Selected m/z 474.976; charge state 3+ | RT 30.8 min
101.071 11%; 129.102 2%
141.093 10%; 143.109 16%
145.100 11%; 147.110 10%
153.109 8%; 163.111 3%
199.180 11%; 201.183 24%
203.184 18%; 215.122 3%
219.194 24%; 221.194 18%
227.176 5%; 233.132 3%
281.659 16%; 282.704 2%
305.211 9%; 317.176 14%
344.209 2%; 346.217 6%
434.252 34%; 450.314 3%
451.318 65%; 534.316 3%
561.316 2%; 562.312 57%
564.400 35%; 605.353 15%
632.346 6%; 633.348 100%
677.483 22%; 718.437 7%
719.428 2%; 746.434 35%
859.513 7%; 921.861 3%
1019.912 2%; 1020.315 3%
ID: [iTRAQ8plex]-EQAILLK[iTRAQ8plex] (confidence 98%)
Elemental formula: C51[13C]14H115N15[15N]2O17
Explained intensity: 67%
Backbone bonds with an ion: 6 of 6
Measured neutral mass: 1421.906 Da
Ion assignments: imm(Q) at 101.071; int(IL-28) at 199.180; int(IL) at 227.176; y2(2+) at 282.704; intact tag at 305.211; b1 at 434.252; y1 at 451.318; a2 at 534.316; b2 at 562.312; y2 at 564.400; a3 at 605.353; b3 at 633.348; y3 at 677.483; a4 at 718.437; b4 at 746.434; b5 at 859.513

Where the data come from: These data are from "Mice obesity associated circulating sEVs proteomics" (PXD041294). Sample details: organism: Mus musculus; strain: C57BL/6; material: circulating small extracellular vesicles from blood; extract: ultracentrifugation-purified small extracellular vesicles, tryptic peptides; diet: control diet and high fat diet samples mixed (iTRAQ). The enzyme used for digestion was trypsin. Spectra from Q Exactive.